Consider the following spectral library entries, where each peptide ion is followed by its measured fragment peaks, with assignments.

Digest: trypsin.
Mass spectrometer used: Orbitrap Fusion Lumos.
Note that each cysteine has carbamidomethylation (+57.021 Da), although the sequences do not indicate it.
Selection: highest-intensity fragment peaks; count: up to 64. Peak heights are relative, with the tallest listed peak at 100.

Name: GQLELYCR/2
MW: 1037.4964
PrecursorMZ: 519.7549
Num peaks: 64
101.066 5
120.081 6
129.066 9
129.102 8
130.086 3
131.118 4
136.076 4 imm Y
141.066 4
147.113 11
152.034 5
158.092 5 a2
169.061 24 b2-NH3
175.119 13 y1
186.087 57 b2
187.144 61
197.129 7
214.155 3
215.139 11
225.124 3 internal-LE-H2O
230.078 3
243.134 10 internal-LE
246.182 6
254.150 8
256.108 3
260.197 3
274.120 5
276.066 3
276.156 3
279.134 11
283.237 3
299.062 5
299.172 6 b3
318.124 11 y2-NH3
333.215 4
335.150 10 y2
347.193 11
351.203 5
377.146 10
446.259 4
456.257 8
480.247 4
481.188 6 y3-NH3
498.214 34 y3
502.268 5
551.282 8
593.331 3
611.299 68 y4
650.351 5
708.360 3
709.363 7
722.330 8 y5-H2O
723.322 4
740.342 84 y5
765.380 15
777.366 3
806.378 3
822.400 5
823.399 33
853.423 100 y6
924.421 3
925.410 22
953.423 4
964.449 4 y7-NH3
986.440 3
Confidence: 99%